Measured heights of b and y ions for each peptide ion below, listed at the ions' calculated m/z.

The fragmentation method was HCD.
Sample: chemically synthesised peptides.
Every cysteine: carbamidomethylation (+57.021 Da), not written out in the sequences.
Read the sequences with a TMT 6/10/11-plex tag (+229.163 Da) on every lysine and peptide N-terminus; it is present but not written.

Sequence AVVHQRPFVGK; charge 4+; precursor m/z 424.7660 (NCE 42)
301.207 = 86 <b_1> | 307.526 = 5 <b_6³⁺> | 318.705 = 6 <b_4²⁺> | 339.877 = 2 <b_7³⁺> | 376.276 = 18 <y_1> | 382.734 = 5 <b_5²⁺> | 388.747 = 2 <y_5²⁺> | 399.907 = 4 <y_8³⁺> | 400.276 = 100 <b_2> | 433.297 = 72 <y_2> |
460.785 = 9 <b_6²⁺> | 466.798 = 5 <y_6²⁺> | 499.344 = 45 <b_3> | 509.311 = 3 <b_7²⁺> | 530.827 = 19 <y_7²⁺> | 532.366 = 14 <y_3> | 582.846 = 5 <b_8²⁺> | 599.356 = 10 <y_8²⁺> | 636.403 = 7 <b_4> | 648.891 = 1 <y_9²⁺> |
679.434 = 4 <y_4> | 764.462 = 1 <b_5> | 776.487 = 14 <y_5>

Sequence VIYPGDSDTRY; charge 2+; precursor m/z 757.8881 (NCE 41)
182.081 = 2 <y_1> | 329.239 = 86 <b_1> | 338.182 = 5 <y_2> | 439.230 = 100 <y_3> | 442.323 = 70 <b_2> | 554.257 = 2 <y_4> | 605.386 = 34 <b_3> | 641.289 = 21 <y_5> | 756.316 = 2 <y_6> | 759.460 = 2 <b_5> |
813.337 = 2 <y_7> | 874.487 = 7 <b_6> | 910.390 = 13 <y_8> | 1073.453 = 4 <y_9> | 1076.546 = 5 <b_8> | 1186.537 = 5 <y_10>

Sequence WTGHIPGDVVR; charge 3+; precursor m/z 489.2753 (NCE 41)
175.119 = 28 <y_1> | 274.187 = 5 <y_2> | 321.682 = 8 <y_6²⁺> | 356.192 = 7 <b_4²⁺> | 373.256 = 33 <y_3> | 416.250 = 17 <b_1> | 488.283 = 7 <y_4> | 517.297 = 23 <b_2> | 545.304 = 28 <y_5> | 574.319 = 100 <b_3> |
642.357 = 76 <y_6> | 711.378 = 24 <b_4> | 755.441 = 3 <y_7>

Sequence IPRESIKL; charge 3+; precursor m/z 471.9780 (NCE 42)
132.102 = 5 <y_1> | 298.708 = 20 <b_3²⁺> | 343.254 = 100 <b_1> | 363.229 = 6 <b_4²⁺> | 406.745 = 7 <b_5²⁺> | 440.307 = 2 <b_2> | 463.287 = 4 <b_6²⁺> | 487.813 = 1 <y_6²⁺> | 489.360 = 51 <y_2> | 536.340 = 27 <y_7²⁺> |
602.444 = 8 <y_3> | 689.476 = 10 <y_4> | 812.483 = 1 <b_5> | 818.518 = 7 <y_5> | 925.567 = 3 <b_6> | 1071.672 = 1 <y_7>

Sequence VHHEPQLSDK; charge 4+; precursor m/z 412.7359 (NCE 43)
233.652 = 2 <b_2²⁺> | 246.155 = 1 <y_2²⁺> | 277.155 = 11 <b_5³⁺> | 302.182 = 34 <b_3²⁺> | 329.239 = 37 <b_1> | 366.703 = 51 <b_4²⁺> | 376.276 = 56 <y_1> | 415.230 = 25 <b_5²⁺> | 466.298 = 100 <b_2> | 479.259 = 4 <b_6²⁺> |
491.303 = 35 <y_2> | 578.335 = 22 <y_3> | 603.356 = 16 <b_3> | 691.419 = 1 <y_4> | 732.399 = 20 <b_4>

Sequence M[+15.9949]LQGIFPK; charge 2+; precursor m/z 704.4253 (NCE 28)
376.276 = 14 <y_1> | 377.206 = 32 <b_1> | 473.328 = 100 <y_2> | 490.290 = 12 <b_2> | 618.348 = 13 <b_3> | 620.397 = 33 <y_3> | 675.370 = 4 <b_4> | 733.481 = 3 <y_4> | 788.454 = 9 <b_5> | 790.502 = 13 <y_5> |
918.561 = 6 <y_6> | 935.522 = 9 <b_6> | 1031.645 = 6 <y_7>